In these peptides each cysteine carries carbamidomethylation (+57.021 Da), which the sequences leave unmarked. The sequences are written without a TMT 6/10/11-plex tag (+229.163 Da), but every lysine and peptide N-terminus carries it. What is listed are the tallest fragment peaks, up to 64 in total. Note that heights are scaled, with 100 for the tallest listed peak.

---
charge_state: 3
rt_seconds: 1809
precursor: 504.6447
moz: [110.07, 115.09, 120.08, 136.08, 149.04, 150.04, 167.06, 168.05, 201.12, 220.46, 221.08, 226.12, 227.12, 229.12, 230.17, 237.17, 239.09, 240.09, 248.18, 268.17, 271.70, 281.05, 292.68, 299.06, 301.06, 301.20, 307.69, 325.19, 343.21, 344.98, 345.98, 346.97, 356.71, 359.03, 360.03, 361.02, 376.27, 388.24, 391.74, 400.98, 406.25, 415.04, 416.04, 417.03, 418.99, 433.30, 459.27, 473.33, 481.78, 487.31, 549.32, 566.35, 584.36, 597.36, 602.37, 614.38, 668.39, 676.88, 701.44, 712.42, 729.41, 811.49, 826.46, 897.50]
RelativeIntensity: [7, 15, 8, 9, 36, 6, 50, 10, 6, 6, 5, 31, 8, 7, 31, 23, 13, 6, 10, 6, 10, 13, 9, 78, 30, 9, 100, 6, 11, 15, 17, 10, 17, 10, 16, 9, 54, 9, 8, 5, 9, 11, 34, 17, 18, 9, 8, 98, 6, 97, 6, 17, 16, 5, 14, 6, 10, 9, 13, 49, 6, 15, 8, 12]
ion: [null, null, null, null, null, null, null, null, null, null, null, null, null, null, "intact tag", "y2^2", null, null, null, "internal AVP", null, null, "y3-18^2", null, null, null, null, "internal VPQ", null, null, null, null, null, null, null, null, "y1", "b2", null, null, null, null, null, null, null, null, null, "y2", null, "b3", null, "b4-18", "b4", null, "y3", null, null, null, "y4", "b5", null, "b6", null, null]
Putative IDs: {"SAVPQVVEPK": 0.99}
Calculated mass: 1510.9125 Da; Error: -0.1 ppm; Intensity explained: 37%; Neutral mass: 1510.912 Da; Residues the ladder does not order: S1-A2

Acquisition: The biological material was derived from Oceanidesulfovibrio marinus. The sample: run type: fraction series; strain: CS1; material: cells. Peptides were produced with trypsin as the protease. Fragmentation by HCD; spectra measured on Q Exactive Plus.